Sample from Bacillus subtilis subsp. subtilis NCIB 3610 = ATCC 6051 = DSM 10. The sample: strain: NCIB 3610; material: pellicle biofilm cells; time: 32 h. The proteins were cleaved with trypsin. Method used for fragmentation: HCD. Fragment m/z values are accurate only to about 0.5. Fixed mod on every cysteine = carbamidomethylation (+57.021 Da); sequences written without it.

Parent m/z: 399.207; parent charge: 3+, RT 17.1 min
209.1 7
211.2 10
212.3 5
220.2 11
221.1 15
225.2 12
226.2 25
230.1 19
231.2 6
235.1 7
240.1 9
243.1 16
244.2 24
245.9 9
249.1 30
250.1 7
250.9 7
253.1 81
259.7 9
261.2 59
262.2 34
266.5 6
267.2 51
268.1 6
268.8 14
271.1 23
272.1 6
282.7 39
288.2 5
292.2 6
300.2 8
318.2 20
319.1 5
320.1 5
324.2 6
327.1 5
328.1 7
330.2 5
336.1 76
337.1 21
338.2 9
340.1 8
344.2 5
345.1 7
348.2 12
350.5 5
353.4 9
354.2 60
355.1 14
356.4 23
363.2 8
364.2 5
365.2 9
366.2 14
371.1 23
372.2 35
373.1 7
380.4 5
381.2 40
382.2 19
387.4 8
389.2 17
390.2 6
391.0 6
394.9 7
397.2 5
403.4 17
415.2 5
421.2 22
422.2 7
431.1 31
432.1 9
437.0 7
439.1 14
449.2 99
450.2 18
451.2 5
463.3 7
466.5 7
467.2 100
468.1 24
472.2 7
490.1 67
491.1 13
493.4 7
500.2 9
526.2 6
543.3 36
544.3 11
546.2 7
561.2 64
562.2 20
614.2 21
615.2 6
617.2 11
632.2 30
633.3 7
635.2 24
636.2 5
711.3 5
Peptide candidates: {"EHSLPAATQNK": "99%"}
Bonds covered: 7 of 10; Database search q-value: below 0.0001; Taxon: Bacillus subtilis; Order not shown by the fragments: E1-H2, S3-L4, N10-K11
Peaks accounted for: 261.2 y2, 389.2 y3, 490.1 y4, 561.2 y5, 632.2 y6, 365.2 y7^2, 267.2 b2, 467.2 b4, 282.7 b5^2, 635.2 b6, 318.2 b6^2, 243.1 y2-H2O, 371.1 y3-H2O, 336.1 b3-H2O, 449.2 b4-H2O, 354.2 b3 or b7^2, 390.2 y3 13C, 450.2 b4-H2O 13C, 491.1 y4 13C, 562.2 y5 13C, 633.3 y6 13C, 636.2 b6 13C